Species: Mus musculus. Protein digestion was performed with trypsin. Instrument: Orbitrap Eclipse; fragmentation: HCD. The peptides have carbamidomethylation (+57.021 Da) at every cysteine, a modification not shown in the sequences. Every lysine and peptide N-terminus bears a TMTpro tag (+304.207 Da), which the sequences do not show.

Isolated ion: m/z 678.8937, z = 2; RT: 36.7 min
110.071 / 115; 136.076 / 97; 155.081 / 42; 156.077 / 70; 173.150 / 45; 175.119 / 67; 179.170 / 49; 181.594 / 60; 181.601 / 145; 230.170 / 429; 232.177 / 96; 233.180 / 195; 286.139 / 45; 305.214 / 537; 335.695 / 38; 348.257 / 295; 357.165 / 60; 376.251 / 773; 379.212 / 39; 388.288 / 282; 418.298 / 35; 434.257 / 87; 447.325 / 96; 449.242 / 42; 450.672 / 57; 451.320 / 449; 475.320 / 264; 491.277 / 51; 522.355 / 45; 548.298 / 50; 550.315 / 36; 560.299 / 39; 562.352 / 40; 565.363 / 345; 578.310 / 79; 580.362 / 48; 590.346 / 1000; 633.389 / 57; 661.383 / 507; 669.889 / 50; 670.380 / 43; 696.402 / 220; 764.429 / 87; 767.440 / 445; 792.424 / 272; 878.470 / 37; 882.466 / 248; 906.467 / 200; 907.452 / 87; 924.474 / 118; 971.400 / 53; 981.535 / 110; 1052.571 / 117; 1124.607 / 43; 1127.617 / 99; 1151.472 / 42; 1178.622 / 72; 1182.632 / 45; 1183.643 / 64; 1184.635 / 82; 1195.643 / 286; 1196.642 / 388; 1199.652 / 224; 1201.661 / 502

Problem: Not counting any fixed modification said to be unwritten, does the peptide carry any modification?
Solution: Negative.

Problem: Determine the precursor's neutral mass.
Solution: 1355.773 Da, calculated as (m/z − 1.00728) × 2.

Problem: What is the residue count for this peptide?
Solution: It contains 7 residues.

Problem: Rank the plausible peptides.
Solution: AVDAMNK [99%]

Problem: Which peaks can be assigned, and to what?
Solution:
  590.346 b3
  376.251 b1
  305.214 whole tag
  661.383 b4
  451.320 y1
  767.440 y4
  565.363 y2
  348.257 a1
  792.424 b5
  475.320 b2
  882.466 y5
  696.402 y3
  906.467 b6
  981.535 y6
  447.325 a2
  764.429 a5
  633.389 a4
  669.889 prec-H2O++
  286.139 internal-VDA
  670.380 prec-NH3++
  562.352 a3
  878.470 a6

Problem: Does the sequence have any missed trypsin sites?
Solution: Zero.

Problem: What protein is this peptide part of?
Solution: Glycogen [starch] synthase, liver (Gys2, Q8VCB3), residues 91 to 97.